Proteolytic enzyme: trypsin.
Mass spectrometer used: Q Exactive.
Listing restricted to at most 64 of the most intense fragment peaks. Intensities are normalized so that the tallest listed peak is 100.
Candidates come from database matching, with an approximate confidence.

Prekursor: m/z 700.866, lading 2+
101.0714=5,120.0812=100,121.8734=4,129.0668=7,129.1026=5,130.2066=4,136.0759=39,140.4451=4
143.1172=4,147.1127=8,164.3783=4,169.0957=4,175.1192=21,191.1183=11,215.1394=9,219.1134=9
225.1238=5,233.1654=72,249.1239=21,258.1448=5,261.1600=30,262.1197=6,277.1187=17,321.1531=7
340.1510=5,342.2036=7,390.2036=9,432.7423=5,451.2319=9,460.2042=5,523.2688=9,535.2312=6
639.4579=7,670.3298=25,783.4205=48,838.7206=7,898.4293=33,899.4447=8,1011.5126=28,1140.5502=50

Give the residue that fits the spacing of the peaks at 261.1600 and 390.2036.
With a residue mass of 129.0426, glutamate (E) matches the gap of 129.0436.

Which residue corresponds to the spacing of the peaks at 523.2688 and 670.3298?
The observed gap, 147.0610, agrees with the residue mass of phenylalanine (F), 147.0684.

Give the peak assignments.
m/z 175.12: y1 +R
m/z 523.27: y4 +NAY
m/z 670.33: y5 +F
m/z 783.42: y6 +I
m/z 898.43: y7 +D
m/z 1011.51: y8 +L
m/z 1140.55: y9 +E
m/z 261.16: b2 +IF
m/z 390.20: b3 +E
m/z 321.15: y2-NH3
m/z 233.17: a2
m/z 249.12: int(FE-CO)
m/z 262.12: int(FN)
m/z 277.12: int(FE)
m/z 342.20: int(LDI)
m/z 120.08: immonium F
m/z 136.08: immonium Y

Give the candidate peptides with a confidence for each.
IFELDIFNAYR
How sure: almost certain

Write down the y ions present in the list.
y1, y4, y5, y6, y7, y8 and y9.

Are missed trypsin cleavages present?
There are none.

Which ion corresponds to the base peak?
m/z 120.0812 is identified as immonium F, representing the immonium ion of phenylalanine.

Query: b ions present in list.
b2 and b3.